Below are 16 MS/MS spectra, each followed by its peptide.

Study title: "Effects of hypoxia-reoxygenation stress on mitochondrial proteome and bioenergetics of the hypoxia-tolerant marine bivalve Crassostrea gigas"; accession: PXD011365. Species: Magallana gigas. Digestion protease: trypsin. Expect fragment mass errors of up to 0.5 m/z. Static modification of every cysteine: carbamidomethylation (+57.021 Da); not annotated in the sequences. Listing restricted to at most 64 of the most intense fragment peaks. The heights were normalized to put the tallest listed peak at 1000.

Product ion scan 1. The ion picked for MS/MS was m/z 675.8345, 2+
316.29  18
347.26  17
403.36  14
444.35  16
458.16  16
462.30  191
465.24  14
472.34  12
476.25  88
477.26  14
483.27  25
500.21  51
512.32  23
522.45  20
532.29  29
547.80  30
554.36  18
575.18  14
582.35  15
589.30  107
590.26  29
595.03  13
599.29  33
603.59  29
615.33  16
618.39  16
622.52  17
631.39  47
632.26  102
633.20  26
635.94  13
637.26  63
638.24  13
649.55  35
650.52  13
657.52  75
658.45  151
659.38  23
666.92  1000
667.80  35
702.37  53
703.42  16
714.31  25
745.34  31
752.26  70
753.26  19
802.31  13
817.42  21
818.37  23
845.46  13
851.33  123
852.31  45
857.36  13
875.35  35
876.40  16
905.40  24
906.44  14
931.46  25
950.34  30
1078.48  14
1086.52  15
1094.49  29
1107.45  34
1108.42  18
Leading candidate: QQYNDLGGQVTK [99%]
Monoisotopic mass: 1349.6575 Da
Backbone bonds with an ion: 6 of 11
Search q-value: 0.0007
Stretches of unproven order: G8-K12
Annotation: {"666.92": "p-H2O^2+", "589.30": "y6", "632.26": "b5-NH3", "702.37": "y7", "745.34": "b6-NH3", "547.80": "y10^2+", "1094.49": "y10", "532.29": "y5", "590.26": "y6 M+1", "633.20": "b5-NH3 M+1", "931.46": "y9", "817.42": "y8", "703.42": "y7 M+1"}

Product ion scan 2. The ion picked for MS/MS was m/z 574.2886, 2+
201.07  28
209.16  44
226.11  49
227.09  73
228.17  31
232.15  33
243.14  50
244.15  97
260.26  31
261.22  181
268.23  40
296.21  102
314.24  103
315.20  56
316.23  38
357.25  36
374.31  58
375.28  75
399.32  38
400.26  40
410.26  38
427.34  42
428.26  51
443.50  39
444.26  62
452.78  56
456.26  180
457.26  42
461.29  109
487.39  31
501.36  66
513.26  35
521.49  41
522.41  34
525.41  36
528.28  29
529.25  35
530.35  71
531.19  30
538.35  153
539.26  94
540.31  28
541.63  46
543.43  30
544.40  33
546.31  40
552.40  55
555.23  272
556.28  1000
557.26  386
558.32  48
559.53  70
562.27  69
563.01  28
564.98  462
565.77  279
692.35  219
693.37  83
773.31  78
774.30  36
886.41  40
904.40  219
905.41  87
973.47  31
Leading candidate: SRPDSTELSR [99%]
Monoisotopic mass: 1146.5629 Da
Backbone bonds with an ion: 4 of 9
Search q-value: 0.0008
Stretches of unproven order: S1-R2, P3-D4, S5-E7, L8-S9
Annotation: {"564.98": "p-H2O^2+", "692.35": "y6", "904.40": "y8", "456.26": "b4", "244.15": "b2", "905.41": "y8 M+1", "693.37": "y6 M+1", "773.31": "b7", "375.28": "y3", "227.09": "b2-NH3", "428.26": "a4", "226.11": "b2-H2O", "457.26": "b4 M+1", "774.30": "b7 M+1", "357.25": "y3-H2O", "973.47": "b9"}

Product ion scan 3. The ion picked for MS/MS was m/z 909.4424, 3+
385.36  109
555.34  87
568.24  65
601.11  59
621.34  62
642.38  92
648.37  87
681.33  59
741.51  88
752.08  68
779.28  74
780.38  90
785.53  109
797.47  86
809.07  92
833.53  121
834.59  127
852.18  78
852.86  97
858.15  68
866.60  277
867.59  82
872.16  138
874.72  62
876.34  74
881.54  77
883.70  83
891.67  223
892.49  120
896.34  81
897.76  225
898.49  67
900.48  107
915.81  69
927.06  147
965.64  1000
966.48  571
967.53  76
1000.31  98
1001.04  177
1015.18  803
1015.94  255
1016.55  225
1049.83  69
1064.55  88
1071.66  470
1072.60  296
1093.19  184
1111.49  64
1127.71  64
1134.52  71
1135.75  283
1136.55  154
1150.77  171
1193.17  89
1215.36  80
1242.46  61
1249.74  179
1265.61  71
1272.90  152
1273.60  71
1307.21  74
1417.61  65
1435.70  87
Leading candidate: LDGGNQLVVVDDANDHVMSVWDLSK [99%]
Monoisotopic mass: 2725.3017 Da
Backbone bonds with an ion: 13 of 24
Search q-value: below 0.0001
From protein: Echinoderm microtubule-associated protein-like 1 (CGI_10005339, K1PWP8)
Location: 252-276
Stretches of unproven order: G3-N5, D12-H16, S19-V20, W21-K25
Annotation: {"965.64": "y17^2+ or y8", "1015.18": "y18^2+", "1071.66": "y19^2+", "1135.75": "y20^2+", "866.60": "y15^2+", "1249.74": "y23^2+", "834.59": "y7", "833.53": "y23^3+", "809.07": "y14^2+", "780.38": "b8-NH3", "1064.55": "y9", "648.37": "y5", "797.47": "b8", "896.34": "b9", "881.54": "b17^2+", "1307.21": "y24^2+", "779.28": "b8-H2O", "915.81": "y16^2+", "568.24": "b6-NH3", "681.33": "b7-NH3"}

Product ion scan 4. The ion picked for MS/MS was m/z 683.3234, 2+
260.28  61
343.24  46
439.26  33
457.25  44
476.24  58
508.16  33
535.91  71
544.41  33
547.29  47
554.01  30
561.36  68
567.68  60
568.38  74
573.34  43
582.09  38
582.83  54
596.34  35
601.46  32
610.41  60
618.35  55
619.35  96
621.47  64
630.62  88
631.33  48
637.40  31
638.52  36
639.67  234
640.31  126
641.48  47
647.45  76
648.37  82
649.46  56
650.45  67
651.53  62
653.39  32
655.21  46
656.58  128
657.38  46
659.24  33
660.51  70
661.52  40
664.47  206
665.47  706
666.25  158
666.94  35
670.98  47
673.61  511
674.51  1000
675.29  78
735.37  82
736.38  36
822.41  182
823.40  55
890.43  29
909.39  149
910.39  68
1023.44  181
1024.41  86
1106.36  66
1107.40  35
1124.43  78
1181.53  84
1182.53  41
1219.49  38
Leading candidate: SPGTNSSSTASELK [90%]
Monoisotopic mass: 1364.6420 Da
Backbone bonds with an ion: 12 of 13
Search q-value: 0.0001
From protein: Ribosome-binding protein 1 (A0A8W8IDF1)
Location: 999-1012
Stretches of unproven order: S11-E12
Annotation: {"674.51": "p-H2O^2+", "639.67": "y13^2+", "822.41": "y8", "1023.44": "y10", "909.39": "y9", "1024.41": "y10 M+1", "1181.53": "y12", "648.37": "y6", "735.37": "y7", "1124.43": "y11", "910.39": "y9 M+1", "1106.36": "b12", "260.28": "y2", "476.24": "y4", "823.40": "y8 M+1", "547.29": "y5", "343.24": "b4", "457.25": "b5", "1182.53": "y12 M+1", "1219.49": "b13", "736.38": "y7 M+1", "439.26": "b5-H2O", "890.43": "b10"}

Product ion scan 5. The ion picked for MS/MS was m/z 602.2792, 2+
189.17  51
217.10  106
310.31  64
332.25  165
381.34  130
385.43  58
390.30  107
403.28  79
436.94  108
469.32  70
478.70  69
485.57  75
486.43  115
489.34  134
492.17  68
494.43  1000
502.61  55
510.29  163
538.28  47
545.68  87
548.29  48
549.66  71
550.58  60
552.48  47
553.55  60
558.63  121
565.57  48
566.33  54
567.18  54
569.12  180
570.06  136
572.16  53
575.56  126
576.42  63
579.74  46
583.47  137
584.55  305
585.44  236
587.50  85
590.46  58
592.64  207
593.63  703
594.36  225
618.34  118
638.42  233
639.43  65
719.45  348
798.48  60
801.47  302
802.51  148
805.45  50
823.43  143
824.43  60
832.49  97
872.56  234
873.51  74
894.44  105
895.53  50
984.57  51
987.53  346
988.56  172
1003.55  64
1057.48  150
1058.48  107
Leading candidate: SEDAYKEAYK [99%]
Monoisotopic mass: 1202.5455 Da
Backbone bonds with an ion: 8 of 9
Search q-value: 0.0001
Stretches of unproven order: S1-E2
Annotation: {"494.43": "y8^2+", "593.63": "p-H2O^2+", "987.53": "y8", "801.47": "y6", "872.56": "y7", "638.42": "y5", "988.56": "y8 M+1", "332.25": "b3", "510.29": "y4", "1057.48": "b9", "802.51": "y6 M+1", "823.43": "b7", "381.34": "y3", "436.94": "y7^2+", "1058.48": "b9 M+1", "217.10": "b2", "894.44": "b8", "403.28": "b4", "873.51": "y7 M+1", "639.43": "y5 M+1", "310.31": "y2", "824.43": "b7 M+1", "566.33": "b5", "189.17": "a2", "895.53": "b8 M+1", "805.45": "b7-H2O", "548.29": "b5-H2O", "538.28": "a5"}

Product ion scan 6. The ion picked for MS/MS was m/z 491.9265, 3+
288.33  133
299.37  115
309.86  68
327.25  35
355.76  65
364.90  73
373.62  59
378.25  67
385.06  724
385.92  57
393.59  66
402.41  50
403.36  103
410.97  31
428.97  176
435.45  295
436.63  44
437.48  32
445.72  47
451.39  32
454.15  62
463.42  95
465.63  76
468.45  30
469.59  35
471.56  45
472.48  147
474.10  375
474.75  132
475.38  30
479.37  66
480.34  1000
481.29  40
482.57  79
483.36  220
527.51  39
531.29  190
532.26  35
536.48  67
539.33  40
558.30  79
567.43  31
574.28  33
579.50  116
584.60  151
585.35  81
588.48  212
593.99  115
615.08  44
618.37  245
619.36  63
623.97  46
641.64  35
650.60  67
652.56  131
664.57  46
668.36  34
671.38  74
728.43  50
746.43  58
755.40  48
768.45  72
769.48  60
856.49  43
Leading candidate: KVAPTSSGQSQDLR [99%]
Monoisotopic mass: 1472.7583 Da
Backbone bonds with an ion: 8 of 13
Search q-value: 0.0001
Stretches of unproven order: K1-A3, P4-S6, L13-R14
Annotation: {"480.34": "b5-NH3 or y9-H2O^2+", "618.37": "y5", "588.48": "y11^2+", "531.29": "y4", "428.97": "b9^2+", "584.60": "b6", "472.48": "b10^2+", "288.33": "y2", "579.50": "y11-H2O^2+", "299.37": "b3", "593.99": "b12^2+", "403.36": "y3", "463.42": "b10-H2O^2+", "671.38": "b7", "619.36": "y5 M+1", "746.43": "y6", "856.49": "b9", "532.26": "y4 M+1"}

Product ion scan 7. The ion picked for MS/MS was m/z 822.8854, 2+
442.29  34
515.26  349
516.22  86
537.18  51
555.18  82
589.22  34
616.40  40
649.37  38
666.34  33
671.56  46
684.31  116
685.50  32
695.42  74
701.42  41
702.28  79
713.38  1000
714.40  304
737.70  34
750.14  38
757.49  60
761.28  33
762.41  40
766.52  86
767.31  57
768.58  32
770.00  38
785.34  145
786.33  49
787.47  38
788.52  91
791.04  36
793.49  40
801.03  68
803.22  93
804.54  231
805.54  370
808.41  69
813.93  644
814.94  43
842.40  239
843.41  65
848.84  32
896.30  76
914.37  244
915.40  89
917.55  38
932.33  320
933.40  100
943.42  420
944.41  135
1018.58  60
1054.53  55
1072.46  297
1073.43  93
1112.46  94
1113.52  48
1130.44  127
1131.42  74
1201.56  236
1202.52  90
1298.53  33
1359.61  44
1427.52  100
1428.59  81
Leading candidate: IGDGTEETEPTPAEAK [99%]
Monoisotopic mass: 1643.7526 Da
Backbone bonds with an ion: 11 of 15
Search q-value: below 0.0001
Stretches of unproven order: G2-D3, G4-T5, P12-A13, A15-K16
Annotation: {"713.38": "y7", "813.93": "p-H2O^2+", "943.42": "y9", "515.26": "y5", "932.33": "b9", "714.40": "y7 M+1", "1072.46": "y10", "914.37": "b9-H2O", "842.40": "y8", "1201.56": "y11", "785.34": "b8-H2O", "944.41": "y9 M+1", "1130.44": "b11", "684.31": "b7-H2O", "1427.52": "b14", "933.40": "b9 M+1", "1112.46": "b11-H2O", "803.22": "b8", "1073.43": "y10 M+1", "1202.52": "y11 M+1", "915.40": "b9-H2O M+1", "766.52": "y15^2+", "516.22": "y5 M+1", "555.18": "b6-H2O", "1428.59": "b14 M+1", "702.28": "b7", "695.42": "y7-H2O", "1131.42": "b11 M+1", "843.41": "y8 M+1", "1054.53": "y10-H2O", "786.33": "b8-H2O M+1", "1113.52": "b11-H2O M+1", "1359.61": "y13", "616.40": "y6", "1298.53": "b13", "685.50": "b7-H2O M+1"}

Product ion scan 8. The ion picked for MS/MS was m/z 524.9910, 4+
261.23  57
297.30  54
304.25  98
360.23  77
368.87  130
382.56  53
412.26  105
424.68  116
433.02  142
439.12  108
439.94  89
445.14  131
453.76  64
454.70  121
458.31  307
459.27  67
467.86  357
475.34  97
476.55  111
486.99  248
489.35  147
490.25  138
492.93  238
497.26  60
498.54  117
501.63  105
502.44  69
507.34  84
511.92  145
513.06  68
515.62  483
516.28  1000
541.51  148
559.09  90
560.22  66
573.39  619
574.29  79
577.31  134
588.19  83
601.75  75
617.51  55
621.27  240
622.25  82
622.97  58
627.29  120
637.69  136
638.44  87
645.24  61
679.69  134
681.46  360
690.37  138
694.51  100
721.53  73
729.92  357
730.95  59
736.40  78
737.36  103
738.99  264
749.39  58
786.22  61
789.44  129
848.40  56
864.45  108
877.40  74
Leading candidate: RFPGYDSENGEFSAEVHR [90%]
Monoisotopic mass: 2095.9348 Da
Backbone bonds with an ion: 7 of 17
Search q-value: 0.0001
Stretches of unproven order: R1-F2, P3-G4, G10-R18
Annotation: {"516.28": "y9^2+", "573.39": "y10^2+", "681.46": "y12^2+", "729.92": "y13-H2O^2+", "458.31": "b4", "738.99": "y13^2+", "621.27": "b5", "637.69": "y11^2+", "368.87": "b6^2+", "454.70": "y12^3+", "412.26": "b7^2+", "304.25": "b2", "622.25": "b5 M+1", "736.40": "b6", "459.27": "b4 M+1"}

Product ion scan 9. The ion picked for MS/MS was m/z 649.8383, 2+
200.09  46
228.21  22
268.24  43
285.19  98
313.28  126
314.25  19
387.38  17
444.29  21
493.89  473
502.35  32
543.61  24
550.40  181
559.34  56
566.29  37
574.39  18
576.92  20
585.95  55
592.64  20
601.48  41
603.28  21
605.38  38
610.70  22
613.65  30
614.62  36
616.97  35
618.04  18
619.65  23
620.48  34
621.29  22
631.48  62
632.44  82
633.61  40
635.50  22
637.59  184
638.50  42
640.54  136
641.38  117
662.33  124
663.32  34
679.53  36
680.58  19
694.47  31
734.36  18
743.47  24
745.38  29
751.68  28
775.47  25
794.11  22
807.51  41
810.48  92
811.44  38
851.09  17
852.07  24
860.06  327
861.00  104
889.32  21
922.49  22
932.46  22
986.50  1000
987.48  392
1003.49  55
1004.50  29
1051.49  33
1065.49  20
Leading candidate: GAALPNLGNDAASK [99%]
Monoisotopic mass: 1297.6626 Da
Backbone bonds with an ion: 7 of 13
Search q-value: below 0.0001
Stretches of unproven order: G1-A2, P5-N6, N9-A12, S13-K14
Annotation: {"986.50": "y10", "493.89": "y10^2+", "987.48": "y10 M+1", "637.59": "b7", "550.40": "y11^2+", "640.54": "p-H2O^2+", "313.28": "b4", "662.33": "y7", "285.19": "a4", "585.95": "y12^2+", "200.09": "b3", "638.50": "b7 M+1", "605.38": "y6", "620.48": "b7-NH3", "663.32": "y7 M+1", "694.47": "b8", "775.47": "y8", "1065.49": "b12"}

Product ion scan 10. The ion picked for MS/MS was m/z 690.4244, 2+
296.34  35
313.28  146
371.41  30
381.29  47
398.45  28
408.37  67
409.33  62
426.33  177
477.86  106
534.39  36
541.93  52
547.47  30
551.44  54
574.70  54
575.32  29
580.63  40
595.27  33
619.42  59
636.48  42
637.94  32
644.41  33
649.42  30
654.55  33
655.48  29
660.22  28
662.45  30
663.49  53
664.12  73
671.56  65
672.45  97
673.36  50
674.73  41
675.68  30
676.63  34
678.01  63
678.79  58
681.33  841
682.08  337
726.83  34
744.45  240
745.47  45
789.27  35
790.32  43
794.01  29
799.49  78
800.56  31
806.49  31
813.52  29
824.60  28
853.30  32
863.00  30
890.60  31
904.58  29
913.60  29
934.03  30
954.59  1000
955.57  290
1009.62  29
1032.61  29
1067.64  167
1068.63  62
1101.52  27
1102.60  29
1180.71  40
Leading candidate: QAIIPIPYIVPR [90%]
Monoisotopic mass: 1378.8337 Da
Backbone bonds with an ion: 5 of 11
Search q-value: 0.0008
Stretches of unproven order: Q1-A2, P5-I6, P7-I9, V10-R12
Annotation: {"954.59": "y8", "681.33": "p-H2O^2+", "955.57": "y8 M+1", "744.45": "y6", "426.33": "b4", "1067.64": "y9", "313.28": "b3", "477.86": "y8^2+", "408.37": "b4-H2O", "1068.63": "y9 M+1", "619.42": "b6-NH3", "745.47": "y6 M+1", "636.48": "b6", "1180.71": "y10", "534.39": "y9^2+", "1009.62": "b9"}

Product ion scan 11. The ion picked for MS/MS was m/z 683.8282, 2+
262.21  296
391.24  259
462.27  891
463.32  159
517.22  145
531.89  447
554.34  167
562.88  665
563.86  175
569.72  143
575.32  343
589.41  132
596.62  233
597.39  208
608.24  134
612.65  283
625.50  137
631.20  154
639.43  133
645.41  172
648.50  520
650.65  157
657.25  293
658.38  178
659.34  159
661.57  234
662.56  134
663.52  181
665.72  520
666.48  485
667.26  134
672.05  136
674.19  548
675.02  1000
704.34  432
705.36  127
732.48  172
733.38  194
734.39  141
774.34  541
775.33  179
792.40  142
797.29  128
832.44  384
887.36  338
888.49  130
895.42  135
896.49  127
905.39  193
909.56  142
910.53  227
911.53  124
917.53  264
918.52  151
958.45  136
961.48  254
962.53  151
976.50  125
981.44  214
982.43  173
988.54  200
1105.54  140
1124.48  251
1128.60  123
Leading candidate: ELYEQEIAESR [99%]
Monoisotopic mass: 1365.6412 Da
Backbone bonds with an ion: 8 of 10
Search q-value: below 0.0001
Stretches of unproven order: E1-L2, S10-R11
Annotation: {"675.02": "p-H2O^2+", "462.27": "y4", "562.88": "y9^2+", "774.34": "b6-H2O", "704.34": "y6", "832.44": "y7", "575.32": "y5", "887.36": "b7-H2O", "262.21": "y2", "391.24": "y3", "961.48": "y8", "1124.48": "y9", "905.39": "b7", "463.32": "y4 M+1", "962.53": "y8 M+1", "517.22": "b4-H2O", "792.40": "b6", "1105.54": "b9", "958.45": "b8-H2O", "888.49": "b7-H2O M+1", "705.36": "y6 M+1", "976.50": "b8"}

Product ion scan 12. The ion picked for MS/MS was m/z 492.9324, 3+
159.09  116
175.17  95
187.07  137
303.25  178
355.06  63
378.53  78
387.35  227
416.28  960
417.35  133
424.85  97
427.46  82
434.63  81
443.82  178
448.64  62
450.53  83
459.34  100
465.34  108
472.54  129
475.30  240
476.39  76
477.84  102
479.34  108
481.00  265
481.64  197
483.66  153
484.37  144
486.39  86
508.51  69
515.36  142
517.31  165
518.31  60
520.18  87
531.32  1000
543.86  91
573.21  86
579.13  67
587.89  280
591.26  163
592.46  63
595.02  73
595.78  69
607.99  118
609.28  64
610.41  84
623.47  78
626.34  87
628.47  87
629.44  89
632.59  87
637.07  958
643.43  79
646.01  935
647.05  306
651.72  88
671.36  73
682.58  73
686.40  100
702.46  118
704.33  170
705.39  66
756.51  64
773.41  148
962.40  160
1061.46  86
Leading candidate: SVGFEALGSNVIQR [99%]
Monoisotopic mass: 1475.7732 Da
Backbone bonds with an ion: 10 of 13
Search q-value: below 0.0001
Stretches of unproven order: S1-V2, G3-F4, G8-S9
Annotation: {"531.32": "b11^2+", "416.28": "y3", "637.07": "y12-H2O^2+", "646.01": "y12^2+", "587.89": "b12^2+", "387.35": "y7^2+", "481.64": "b10^2+", "303.25": "y2", "443.82": "y8^2+", "704.33": "b7", "591.26": "b6", "962.40": "b10", "773.41": "y7", "515.36": "y4", "187.07": "b2", "417.35": "y3 M+1", "159.09": "a2", "479.34": "y9^2+", "686.40": "y13-H2O^2+ or b7-H2O", "424.85": "b9^2+", "175.17": "y1", "543.86": "y10^2+", "629.44": "y5", "520.18": "b5", "573.21": "b6-H2O", "1061.46": "b11", "705.39": "b7 M+1"}

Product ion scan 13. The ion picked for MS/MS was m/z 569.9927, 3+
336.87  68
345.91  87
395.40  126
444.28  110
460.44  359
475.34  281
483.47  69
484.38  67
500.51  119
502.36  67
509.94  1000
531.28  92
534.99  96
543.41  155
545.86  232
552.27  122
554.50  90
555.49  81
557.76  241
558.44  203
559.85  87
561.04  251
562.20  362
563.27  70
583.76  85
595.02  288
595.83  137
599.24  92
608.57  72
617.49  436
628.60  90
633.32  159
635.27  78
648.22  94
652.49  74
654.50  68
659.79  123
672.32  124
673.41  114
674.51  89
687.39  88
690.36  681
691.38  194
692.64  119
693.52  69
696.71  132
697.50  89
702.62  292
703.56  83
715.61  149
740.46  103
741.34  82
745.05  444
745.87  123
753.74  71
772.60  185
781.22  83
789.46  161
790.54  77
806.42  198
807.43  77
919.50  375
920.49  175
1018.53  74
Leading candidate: HVLIIDDLVQSGGTLK [99%]
Monoisotopic mass: 1706.9567 Da
Backbone bonds with an ion: 5 of 15
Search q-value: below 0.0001
Stretches of unproven order: H1-D7, G12-K16
Annotation: {"509.94": "b9^2+", "690.36": "y7", "617.49": "b11^2+", "919.50": "b8", "562.20": "y6", "460.44": "b8^2+", "475.34": "y5", "806.42": "b7", "772.60": "b15-H2O^2+", "920.49": "b8 M+1", "789.46": "y8", "395.40": "y8^2+", "672.32": "y7-H2O", "807.43": "b7 M+1", "790.54": "y8 M+1", "1018.53": "b9", "563.27": "y6 M+1"}

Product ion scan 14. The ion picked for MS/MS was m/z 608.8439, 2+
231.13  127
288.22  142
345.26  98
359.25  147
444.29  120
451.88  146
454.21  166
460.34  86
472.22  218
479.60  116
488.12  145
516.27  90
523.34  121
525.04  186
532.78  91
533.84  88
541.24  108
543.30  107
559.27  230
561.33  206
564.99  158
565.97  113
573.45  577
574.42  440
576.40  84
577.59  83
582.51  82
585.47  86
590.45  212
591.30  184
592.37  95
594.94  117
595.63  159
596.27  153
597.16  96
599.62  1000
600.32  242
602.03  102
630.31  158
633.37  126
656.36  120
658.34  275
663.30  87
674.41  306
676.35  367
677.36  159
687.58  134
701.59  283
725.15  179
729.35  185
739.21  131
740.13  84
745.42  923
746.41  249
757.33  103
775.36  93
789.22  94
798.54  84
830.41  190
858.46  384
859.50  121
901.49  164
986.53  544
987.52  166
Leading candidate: TEGAIAITEALK [99%]
Monoisotopic mass: 1215.6711 Da
Backbone bonds with an ion: 7 of 11
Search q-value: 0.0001
Stretches of unproven order: T1-E2, E9-K12
Annotation: {"599.62": "p-H2O^2+", "745.42": "y7", "986.53": "y10", "858.46": "y8", "674.41": "y6", "746.41": "y7 M+1", "472.22": "b5", "561.33": "y5", "454.21": "b5-H2O", "987.52": "y10 M+1", "359.25": "b4", "288.22": "b3", "231.13": "b2", "859.50": "y8 M+1", "656.36": "b7", "444.29": "a5", "543.30": "b6", "757.33": "b8", "460.34": "y4"}

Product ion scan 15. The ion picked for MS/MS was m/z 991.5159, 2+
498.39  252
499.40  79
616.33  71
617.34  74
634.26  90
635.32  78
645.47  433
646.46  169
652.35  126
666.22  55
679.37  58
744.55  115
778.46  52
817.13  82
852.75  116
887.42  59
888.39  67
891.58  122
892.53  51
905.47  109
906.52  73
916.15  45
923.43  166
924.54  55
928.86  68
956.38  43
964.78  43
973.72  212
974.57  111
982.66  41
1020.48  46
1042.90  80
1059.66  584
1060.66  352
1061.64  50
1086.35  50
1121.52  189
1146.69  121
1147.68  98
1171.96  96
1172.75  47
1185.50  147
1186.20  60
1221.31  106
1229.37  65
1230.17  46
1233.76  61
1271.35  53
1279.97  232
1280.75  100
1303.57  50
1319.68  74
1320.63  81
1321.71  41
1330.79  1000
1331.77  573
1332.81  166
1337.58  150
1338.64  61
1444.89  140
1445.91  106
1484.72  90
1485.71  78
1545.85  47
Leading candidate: MFASTNPSSPAFVFPLLR [99%]
Monoisotopic mass: 1981.0132 Da
Backbone bonds with an ion: 13 of 17
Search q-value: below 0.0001
Stretches of unproven order: M1-F2, P15-R18
Annotation: {"1330.79": "y12", "1059.66": "y9", "1331.77": "y12 M+1", "645.47": "y5", "1060.66": "y9 M+1", "498.39": "y4", "646.46": "y5 M+1", "923.43": "b9", "1337.58": "b13", "1444.89": "y13", "652.35": "b6", "891.58": "y7", "1146.69": "y10", "852.75": "y16^2+", "744.55": "y6", "905.47": "b9-H2O", "1445.91": "y13 M+1", "1147.68": "y10 M+1", "1484.72": "b14", "634.26": "b6-H2O", "817.13": "y15^2+", "1320.63": "b13-NH3", "499.40": "y4 M+1", "1485.71": "b14 M+1", "1319.68": "b13-H2O", "617.34": "y11^2+", "1233.76": "y11", "1338.64": "b13 M+1", "924.54": "b9 M+1", "892.53": "y7 M+1", "1545.85": "y14", "1020.48": "b10", "1321.71": "b13-NH3 M+1", "982.66": "p-H2O^2+"}

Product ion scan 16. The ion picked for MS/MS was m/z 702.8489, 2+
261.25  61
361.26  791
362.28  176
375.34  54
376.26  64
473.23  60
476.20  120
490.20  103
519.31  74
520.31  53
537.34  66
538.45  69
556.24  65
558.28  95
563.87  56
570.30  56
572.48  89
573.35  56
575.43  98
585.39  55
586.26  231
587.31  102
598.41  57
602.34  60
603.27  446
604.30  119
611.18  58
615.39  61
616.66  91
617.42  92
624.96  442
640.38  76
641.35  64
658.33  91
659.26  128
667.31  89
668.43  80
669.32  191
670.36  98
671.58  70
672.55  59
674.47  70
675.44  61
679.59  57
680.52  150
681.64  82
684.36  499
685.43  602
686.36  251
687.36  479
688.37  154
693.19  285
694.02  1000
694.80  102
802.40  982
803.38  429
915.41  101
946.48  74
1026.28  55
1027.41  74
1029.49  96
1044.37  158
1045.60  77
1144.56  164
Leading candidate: FLDNLTPQDWR [99%]
Monoisotopic mass: 1403.6834 Da
Backbone bonds with an ion: 7 of 10
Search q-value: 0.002
Stretches of unproven order: F1-L2, T6-P7, W10-R11
Annotation: {"694.02": "p-H2O^2+", "802.40": "y6", "361.26": "y2", "687.36": "b6-NH3", "603.27": "b5", "803.38": "y6 M+1", "586.26": "b5-NH3 or y4-H2O", "362.28": "y2 M+1", "1144.56": "y9", "1044.37": "b9", "688.37": "b6-NH3 M+1", "476.20": "y3", "604.30": "y4", "490.20": "b4", "915.41": "y7", "1029.49": "y8", "1027.41": "b9-NH3", "376.26": "b3", "261.25": "b2", "473.23": "b4-NH3", "585.39": "b5-H2O"}